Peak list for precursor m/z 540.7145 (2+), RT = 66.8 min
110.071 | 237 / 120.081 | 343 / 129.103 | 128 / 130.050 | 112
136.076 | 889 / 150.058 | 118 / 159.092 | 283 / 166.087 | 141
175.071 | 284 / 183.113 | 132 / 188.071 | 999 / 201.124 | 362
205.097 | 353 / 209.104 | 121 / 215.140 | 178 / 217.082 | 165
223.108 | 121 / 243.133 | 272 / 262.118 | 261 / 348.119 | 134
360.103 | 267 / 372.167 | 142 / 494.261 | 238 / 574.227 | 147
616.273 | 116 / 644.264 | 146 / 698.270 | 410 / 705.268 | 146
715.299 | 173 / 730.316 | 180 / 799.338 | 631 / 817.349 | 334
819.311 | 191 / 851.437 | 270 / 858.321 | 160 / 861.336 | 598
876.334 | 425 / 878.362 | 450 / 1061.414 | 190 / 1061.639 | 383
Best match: DSYAHMNGW
Match probability: 99%
Could also be: none
Mods: none
Formula: C47H61N13O15S
Intensity explained: 49%
Cleavages seen: 7 of 8
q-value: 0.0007
Measured neutral mass: 1079.414 Da
Residues the ladder does not order: D1-S2
Ions assigned: 110.071 is imm. H; 136.076 is imm. Y; 159.092 is imm. W; 175.071 is a2; 205.097 is y1; 209.104 is int. AH; 262.118 is y2; 348.119 is b3-H2O; 372.167 is int. YAH; 574.227 is b5; 644.264 is y5; 698.270 is y6-NH3; 705.268 is b6; 715.299 is y6; 819.311 is b7; 858.321 is b8-H2O; 861.336 is y7-NH3; 876.334 is b8; 878.362 is y7

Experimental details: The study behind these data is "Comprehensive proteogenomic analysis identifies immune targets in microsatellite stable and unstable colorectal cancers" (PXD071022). The sample comes from Homo sapiens. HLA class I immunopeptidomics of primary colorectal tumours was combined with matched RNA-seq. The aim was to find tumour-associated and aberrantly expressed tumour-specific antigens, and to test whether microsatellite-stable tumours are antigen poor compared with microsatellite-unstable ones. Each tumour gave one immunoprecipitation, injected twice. Frozen tumour tissue was homogenised and lysed in CHAPS. MHC I complexes were immunoprecipitated with W6/32, eluted with acid and peptides desalted on C18 stage tips. Runs used a nanoLC Aurora 25 cm C18 column with a 106 min gradient on an Orbitrap Ascend in DDA mode. The sample: material: primary tumor tissue (large intestine); clinical group: colorectal adenocarcinoma; extract: HLA class I peptides (W6/32 immunoprecipitation). Enzyme field: none; sample not digested. Instrument for these spectra: Orbitrap Ascend.